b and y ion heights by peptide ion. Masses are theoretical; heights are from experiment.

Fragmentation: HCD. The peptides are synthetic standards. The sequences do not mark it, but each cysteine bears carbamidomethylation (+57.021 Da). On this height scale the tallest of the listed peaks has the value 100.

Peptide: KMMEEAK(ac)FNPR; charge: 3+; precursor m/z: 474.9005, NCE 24
136.589  1 (y2++),
175.119  3 (y1),
267.145  6 (y4++),
272.172  25 (y2),
352.198  13 (y5++),
386.215  28 (y3),
387.716  6 (y6++),
391.183  3 (b3),
445.709  5 (b7++),
520.226  5 (b4),
533.283  100 (y4),
649.268  15 (b5),
703.389  18 (y5),
720.305  16 (b6),
774.426  4 (y6),
890.411  14 (b7),
1037.479  1 (b8)

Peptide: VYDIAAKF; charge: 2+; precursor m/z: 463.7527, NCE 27
166.086  14 (y1),
263.139  26 (b2),
294.181  24 (y2),
365.218  14 (y3),
378.166  26 (b3),
414.219  2 (y7++),
436.255  26 (y4),
491.250  1 (b4),
549.340  22 (y5),
562.287  2 (b5),
633.324  2 (b6),
664.366  100 (y6),
761.419  2 (b7),
827.430  49 (y7)

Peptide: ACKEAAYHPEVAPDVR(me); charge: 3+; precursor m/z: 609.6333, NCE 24
189.135  1 (y1),
232.075  14 (b2),
288.203  78 (y2),
360.170  3 (b3),
448.745  38 (y8++),
466.208  20 (b8++),
489.213  5 (b4),
500.283  4 (y4),
517.275  4 (y9++),
560.250  1 (b5),
571.320  5 (y5),
628.790  7 (b11++),
631.287  3 (b6),
634.325  7 (y11++),
664.309  14 (b12++),
669.844  15 (y12++),
734.365  37 (y13++),
770.348  100 (b14++),
794.350  5 (b7),
798.412  41 (y14++),
799.431  4 (y7),
896.484  17 (y8),
931.409  26 (b8)

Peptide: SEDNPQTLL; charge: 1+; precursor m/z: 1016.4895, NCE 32
217.082  31 (b2),
332.109  15 (b3),
446.152  53 (b4),
543.205  33 (b5),
571.345  100 (y5),
671.263  21 (b6),
772.311  31 (b7),
885.395  19 (b8)

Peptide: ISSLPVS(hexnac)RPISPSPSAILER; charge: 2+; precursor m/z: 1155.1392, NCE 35
175.119  89 (y1),
201.123  5 (b2),
288.155  12 (b3),
304.162  5 (y2),
417.246  4 (y3),
597.361  3 (b6),
601.367  4 (y5),
785.452  13 (y7),
856.963  5 (y14++),
955.023  20 (y16++),
969.536  33 (y9),
1011.565  6 (y17++),
1043.573  3 (b8),
1055.081  4 (y18++),
1056.568  24 (y10),
1140.626  37 (b9),
1253.710  4 (b10),
1266.705  100 (y12)